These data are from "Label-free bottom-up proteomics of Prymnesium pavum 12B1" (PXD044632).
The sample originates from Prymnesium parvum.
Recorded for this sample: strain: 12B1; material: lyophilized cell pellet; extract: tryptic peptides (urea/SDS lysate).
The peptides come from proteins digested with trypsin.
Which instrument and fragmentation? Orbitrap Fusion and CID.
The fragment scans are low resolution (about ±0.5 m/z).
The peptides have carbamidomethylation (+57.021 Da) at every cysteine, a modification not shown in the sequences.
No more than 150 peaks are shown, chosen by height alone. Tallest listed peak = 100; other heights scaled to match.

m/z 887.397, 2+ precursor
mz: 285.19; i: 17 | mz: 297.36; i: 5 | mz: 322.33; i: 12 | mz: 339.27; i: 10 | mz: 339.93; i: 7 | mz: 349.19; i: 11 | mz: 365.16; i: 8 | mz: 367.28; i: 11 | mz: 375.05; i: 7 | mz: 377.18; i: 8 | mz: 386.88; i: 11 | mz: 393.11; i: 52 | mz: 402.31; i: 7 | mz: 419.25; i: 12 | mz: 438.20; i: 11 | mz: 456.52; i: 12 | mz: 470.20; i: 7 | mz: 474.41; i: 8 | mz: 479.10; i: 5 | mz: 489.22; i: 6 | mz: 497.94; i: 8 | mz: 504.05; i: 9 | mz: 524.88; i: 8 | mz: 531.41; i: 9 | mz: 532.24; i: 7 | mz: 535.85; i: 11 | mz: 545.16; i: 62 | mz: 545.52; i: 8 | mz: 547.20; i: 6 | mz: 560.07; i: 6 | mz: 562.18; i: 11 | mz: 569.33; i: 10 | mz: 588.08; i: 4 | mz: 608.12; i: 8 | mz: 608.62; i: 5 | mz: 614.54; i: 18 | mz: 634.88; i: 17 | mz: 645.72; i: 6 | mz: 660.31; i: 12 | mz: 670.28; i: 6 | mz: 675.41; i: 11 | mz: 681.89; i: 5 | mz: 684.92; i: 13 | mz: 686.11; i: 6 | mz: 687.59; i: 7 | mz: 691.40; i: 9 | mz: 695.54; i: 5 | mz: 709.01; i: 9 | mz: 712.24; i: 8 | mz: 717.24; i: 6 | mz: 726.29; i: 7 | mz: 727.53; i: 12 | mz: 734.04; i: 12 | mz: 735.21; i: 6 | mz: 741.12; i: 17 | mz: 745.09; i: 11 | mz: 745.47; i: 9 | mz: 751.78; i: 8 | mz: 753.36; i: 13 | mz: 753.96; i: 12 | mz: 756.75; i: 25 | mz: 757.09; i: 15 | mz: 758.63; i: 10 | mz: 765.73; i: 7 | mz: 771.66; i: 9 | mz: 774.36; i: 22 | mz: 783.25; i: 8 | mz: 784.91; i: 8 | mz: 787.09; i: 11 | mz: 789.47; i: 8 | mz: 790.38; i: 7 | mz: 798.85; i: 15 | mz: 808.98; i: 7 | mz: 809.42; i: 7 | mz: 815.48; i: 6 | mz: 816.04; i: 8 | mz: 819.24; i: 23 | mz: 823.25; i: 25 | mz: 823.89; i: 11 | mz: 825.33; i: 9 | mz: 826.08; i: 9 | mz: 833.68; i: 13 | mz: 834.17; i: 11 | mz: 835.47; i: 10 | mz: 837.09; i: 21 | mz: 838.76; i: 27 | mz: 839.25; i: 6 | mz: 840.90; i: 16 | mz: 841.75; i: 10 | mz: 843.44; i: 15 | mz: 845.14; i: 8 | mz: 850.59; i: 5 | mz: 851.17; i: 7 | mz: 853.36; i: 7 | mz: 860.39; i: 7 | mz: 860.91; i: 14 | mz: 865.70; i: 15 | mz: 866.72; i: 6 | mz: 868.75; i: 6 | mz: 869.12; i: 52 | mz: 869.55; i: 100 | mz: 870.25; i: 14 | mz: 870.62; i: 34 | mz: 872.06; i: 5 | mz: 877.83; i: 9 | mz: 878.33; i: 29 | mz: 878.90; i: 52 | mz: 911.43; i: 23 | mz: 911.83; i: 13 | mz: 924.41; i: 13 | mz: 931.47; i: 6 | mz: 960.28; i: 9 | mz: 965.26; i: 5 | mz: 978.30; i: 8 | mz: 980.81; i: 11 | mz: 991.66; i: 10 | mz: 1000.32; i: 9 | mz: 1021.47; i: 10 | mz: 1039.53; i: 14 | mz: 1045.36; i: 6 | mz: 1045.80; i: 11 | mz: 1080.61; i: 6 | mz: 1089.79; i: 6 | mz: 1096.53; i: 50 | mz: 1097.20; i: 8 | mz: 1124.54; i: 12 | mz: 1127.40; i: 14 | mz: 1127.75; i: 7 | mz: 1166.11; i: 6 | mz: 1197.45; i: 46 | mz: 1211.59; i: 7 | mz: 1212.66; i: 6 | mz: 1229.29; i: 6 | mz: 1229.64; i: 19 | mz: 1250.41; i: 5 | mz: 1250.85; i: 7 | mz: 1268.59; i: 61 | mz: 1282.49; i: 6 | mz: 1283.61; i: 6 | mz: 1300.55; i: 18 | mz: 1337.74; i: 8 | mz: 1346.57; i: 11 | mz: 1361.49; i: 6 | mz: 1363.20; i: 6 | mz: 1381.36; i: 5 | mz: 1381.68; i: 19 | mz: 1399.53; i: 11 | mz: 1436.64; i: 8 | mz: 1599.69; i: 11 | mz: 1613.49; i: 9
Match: CTMIATGQHNDAVAER
Estimated confidence: 99%
Chemical formula: C70H116N24O26S2
Share of listed intensity explained: 27%
Backbone bonds with an ion: 12 of 15
From protein: Uncharacterized protein (AB1Y20_020727, A0AB34JUF9)
Neutral mass: 1772.779 Da
Order taken from the database: C1-T2, N10-D11, A14-E15
Marked peaks: 365.16 a3, 393.11 b3, 545.16 y5, 634.88 y12++, 660.31 y6 or b6-H2O, 691.40 y13++ or b13-H2O++, 717.24 b7-H2O, 757.09 y14++, 774.36 y7, 878.33 precursor-H2O++, 911.43 y8, 1021.47 y9-H2O, 1039.53 y9, 1096.53 y10, 1197.45 y11, 1229.64 b11, 1268.59 y12, 1282.49 b12-H2O, 1300.55 b12, 1381.68 y13, 1399.53 b13, 1599.69 b15